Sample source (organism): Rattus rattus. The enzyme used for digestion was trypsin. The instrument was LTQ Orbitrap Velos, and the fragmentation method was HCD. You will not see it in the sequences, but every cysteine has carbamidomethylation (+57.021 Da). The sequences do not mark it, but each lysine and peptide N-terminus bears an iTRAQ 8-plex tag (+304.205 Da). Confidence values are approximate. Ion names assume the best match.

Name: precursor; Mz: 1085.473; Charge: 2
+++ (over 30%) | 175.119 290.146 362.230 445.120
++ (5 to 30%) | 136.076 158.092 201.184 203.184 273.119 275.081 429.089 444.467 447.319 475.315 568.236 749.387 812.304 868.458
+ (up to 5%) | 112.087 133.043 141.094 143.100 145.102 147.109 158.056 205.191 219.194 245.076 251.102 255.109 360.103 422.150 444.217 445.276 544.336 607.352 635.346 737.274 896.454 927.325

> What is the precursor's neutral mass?
2168.931 Da = 2 × (m/z − 1.00728).

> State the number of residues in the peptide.
It contains 15 residues.

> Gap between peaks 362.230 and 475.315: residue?
Peak-to-peak difference 113.085; matches leucine or isoleucine (L/I), residue mass 113.084.

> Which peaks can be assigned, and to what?
112.087 [imm R-NH3]; 133.043 [imm C(cam)]; 136.076 [imm Y]; 158.092 [y1-NH3]; 175.119 [y1]; 245.076 [int DE]; 273.119 [y2-NH3]; 275.081 [int CN]; 290.146 [y2]; 360.103 [int DED]; 362.230 [b1]; 422.150 [int CNF]; 447.319 [a2]; 475.315 [b2]; 568.236 [y4]; 607.352 [a3]; 635.346 [b3]; 749.387 [b4]; 812.304 [y6]; 868.458 [a5]; 896.454 [b5]; 927.325 [y7]

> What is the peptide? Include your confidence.
#1 GLCNFLM[Oxidation]SDEDYDDR (prob. 99%)

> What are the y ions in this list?
y1, y2, y4, y6 and y7.